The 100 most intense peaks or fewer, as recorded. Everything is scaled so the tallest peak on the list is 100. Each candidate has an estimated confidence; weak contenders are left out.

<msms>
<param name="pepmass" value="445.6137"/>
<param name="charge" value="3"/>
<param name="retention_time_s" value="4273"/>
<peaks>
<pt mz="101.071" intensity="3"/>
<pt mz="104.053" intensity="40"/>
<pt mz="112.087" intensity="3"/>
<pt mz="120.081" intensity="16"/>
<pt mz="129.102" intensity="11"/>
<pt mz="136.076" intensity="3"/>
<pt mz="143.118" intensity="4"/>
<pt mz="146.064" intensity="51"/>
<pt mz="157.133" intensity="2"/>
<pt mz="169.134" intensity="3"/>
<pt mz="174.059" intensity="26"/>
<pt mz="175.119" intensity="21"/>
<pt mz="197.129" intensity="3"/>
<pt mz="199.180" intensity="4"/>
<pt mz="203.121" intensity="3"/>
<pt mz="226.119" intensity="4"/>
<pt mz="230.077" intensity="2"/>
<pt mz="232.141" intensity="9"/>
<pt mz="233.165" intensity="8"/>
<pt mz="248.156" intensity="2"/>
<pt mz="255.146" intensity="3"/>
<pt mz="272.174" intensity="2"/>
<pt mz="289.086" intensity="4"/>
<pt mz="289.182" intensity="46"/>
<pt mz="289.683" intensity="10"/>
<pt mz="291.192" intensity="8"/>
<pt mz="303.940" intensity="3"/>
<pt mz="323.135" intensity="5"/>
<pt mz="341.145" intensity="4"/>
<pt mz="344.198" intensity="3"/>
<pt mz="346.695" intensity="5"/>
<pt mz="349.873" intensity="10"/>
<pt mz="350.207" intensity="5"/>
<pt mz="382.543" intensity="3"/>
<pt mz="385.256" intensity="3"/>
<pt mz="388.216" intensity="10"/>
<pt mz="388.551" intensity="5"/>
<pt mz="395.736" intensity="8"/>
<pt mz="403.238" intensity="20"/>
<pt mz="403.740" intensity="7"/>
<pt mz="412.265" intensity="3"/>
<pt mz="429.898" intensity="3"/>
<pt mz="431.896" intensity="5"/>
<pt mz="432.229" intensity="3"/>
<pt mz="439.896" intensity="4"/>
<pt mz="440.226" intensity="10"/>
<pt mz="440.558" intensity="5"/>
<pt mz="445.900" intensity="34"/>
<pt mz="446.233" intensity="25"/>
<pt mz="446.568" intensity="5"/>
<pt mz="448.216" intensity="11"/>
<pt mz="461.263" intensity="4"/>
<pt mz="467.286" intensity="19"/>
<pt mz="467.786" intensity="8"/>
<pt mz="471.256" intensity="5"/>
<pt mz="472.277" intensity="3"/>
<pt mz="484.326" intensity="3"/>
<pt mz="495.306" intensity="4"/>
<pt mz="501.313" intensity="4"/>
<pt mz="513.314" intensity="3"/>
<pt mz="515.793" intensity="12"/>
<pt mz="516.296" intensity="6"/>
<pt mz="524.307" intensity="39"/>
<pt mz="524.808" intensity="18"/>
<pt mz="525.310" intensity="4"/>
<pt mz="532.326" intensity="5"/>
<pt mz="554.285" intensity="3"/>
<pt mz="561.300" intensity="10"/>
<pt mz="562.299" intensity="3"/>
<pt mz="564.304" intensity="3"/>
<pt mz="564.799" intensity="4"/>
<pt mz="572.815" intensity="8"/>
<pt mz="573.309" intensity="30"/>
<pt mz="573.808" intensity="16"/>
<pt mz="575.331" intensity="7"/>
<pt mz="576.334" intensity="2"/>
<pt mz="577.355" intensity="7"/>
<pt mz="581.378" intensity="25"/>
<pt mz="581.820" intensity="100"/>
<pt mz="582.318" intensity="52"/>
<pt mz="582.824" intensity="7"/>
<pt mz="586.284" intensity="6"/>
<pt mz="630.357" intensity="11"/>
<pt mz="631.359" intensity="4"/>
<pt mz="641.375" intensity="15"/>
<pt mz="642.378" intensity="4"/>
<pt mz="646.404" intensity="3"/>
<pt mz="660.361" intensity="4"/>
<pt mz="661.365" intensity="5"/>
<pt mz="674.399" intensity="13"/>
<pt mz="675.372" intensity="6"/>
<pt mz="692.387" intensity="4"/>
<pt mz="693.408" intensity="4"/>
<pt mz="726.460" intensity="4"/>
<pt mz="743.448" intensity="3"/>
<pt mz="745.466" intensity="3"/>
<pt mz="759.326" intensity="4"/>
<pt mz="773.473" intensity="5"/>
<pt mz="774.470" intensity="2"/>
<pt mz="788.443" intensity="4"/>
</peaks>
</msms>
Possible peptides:
1. RALATQLPVIPR, probability 90%
Elemental formula: C60H107N19O15 | Bond coverage: 8 of 11 | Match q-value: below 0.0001 | Source protein: Oxaloacetate tautomerase Fahd2a, mitochondrial (Fahd2a, Q3TC72) | Location: 82-93 | Measured neutral mass: 1333.819 Da
Ion assignments: y5 at 581.378; y1 at 175.119; b9-NH3^2+ at 467.286; b6 at 641.375; b9-NH3^2+ iso1 at 467.786; y5^2+ at 291.192; b6 iso1 at 642.378; b5-H2O at 495.306; y3 at 385.256; b4 at 412.265; y4 at 484.326; R-NH3 immonium at 112.087; y2-NH3 at 255.146; Q immonium at 101.071; b5 at 513.314; b5-H2O^2+ at 248.156; y2 at 272.174
Probably co-isolated: TRVFAVVITDGR/3 at m/z 445.26, with y2 at 232.141; y4 at 448.216; y5 at 561.300; b5 at 575.331; b6 at 674.399; b7 at 773.473

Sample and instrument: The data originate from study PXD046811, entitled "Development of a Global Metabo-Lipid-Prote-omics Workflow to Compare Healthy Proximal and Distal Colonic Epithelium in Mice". organism=Mus musculus. Proteolysis was carried out with trypsin. MS2 spectra: HCD, acquired on Q Exactive HF-X.